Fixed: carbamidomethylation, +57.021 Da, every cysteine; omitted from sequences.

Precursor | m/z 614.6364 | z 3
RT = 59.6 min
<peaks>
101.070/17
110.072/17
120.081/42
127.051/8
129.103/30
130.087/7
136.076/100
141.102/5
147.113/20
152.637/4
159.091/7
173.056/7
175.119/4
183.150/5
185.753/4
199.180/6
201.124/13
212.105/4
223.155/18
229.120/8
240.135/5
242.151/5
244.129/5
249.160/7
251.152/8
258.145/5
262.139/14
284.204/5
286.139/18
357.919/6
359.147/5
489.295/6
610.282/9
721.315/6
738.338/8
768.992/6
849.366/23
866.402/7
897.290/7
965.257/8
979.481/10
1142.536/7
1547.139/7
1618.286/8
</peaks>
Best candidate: GDLLDSVYLQQNSFDK 99%
Modifications: none; Formula: C81H124N20O29; Error: +1.7 ppm; Bond coverage: 9 of 15; Source protein: V-type ATP synthase alpha chain (atpA, S6A0N7); Residues: 487-502; Observed mass: 1840.887 Da; Order not fixed by the main ion series: G1-D2, L4-V7, N12-F14
Peak assignments: 101.070 = immonium Q; 120.081 = immonium F; 129.103 = y1-H2O; 130.087 = y1-NH3; 136.076 = immonium Y; 147.113 = y1; 173.056 = b2; 201.124 = int(DL-CO); 229.120 = int(DL); 242.151 = int(LQ); 244.129 = y2-H2O; 258.145 = a3; 262.139 = y2; 286.139 = b3; 610.282 = y5; 721.315 = y6-NH3; 738.338 = y6; 849.366 = y7-NH3; 866.402 = y7; 979.481 = y8; 1142.536 = y9

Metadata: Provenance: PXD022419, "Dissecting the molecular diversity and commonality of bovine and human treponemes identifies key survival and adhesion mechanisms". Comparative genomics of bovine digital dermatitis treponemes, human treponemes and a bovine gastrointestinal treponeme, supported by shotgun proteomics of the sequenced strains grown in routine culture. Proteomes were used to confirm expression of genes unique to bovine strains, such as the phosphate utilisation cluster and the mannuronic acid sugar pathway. The proteins had been digested by trypsin. The instrument used was Q Exactive.